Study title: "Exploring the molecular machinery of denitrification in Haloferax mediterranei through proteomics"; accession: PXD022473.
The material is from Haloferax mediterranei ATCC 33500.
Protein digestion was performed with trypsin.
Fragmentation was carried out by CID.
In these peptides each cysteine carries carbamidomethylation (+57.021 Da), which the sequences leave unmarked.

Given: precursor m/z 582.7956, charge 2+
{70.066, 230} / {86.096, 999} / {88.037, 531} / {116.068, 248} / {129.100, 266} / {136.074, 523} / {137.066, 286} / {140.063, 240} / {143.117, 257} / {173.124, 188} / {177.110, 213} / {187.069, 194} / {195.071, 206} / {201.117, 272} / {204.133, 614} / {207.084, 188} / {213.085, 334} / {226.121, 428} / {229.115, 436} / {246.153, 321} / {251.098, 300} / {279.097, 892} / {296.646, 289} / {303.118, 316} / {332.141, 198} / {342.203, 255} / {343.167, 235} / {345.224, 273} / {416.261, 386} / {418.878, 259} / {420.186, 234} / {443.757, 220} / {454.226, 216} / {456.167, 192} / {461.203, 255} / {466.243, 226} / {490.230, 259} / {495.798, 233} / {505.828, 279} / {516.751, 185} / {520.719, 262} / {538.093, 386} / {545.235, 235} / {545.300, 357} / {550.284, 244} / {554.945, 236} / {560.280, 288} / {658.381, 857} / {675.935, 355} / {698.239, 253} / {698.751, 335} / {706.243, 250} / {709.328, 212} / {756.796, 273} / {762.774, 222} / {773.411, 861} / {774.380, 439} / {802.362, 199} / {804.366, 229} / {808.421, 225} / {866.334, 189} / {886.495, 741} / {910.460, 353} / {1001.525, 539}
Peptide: YDLDLEAVAR
P(correct): 99%
PTMs: none
Theoretical neutral mass: 1163.5823 Da
Mass error: -4.8 ppm
Matched intensity: 36%
Bonds covered: 8 of 9
Source protein: 6-phosphogluconate dehydrogenase, NAD(+)-dependent, decarboxylating (gnd, I3R5R3)
Location: 195-204
Measured neutral mass: 1163.577 Da
Residues whose order the peaks leave open: A9-R10
Peaks accounted for: 86.10 (imm(L/I)); 279.10 (b2+); 773.41 (y7+); 658.38 (y6+); 886.50 (y8+); 1001.53 (y9+); 136.07 (imm(Y)); 416.26 (y4+); 545.30 (y5+); 246.15 (y2+); 251.10 (a2+); 345.22 (y3+); 342.20 (internal LDL); 443.76 (y8++); 802.36 (b7-H2O+)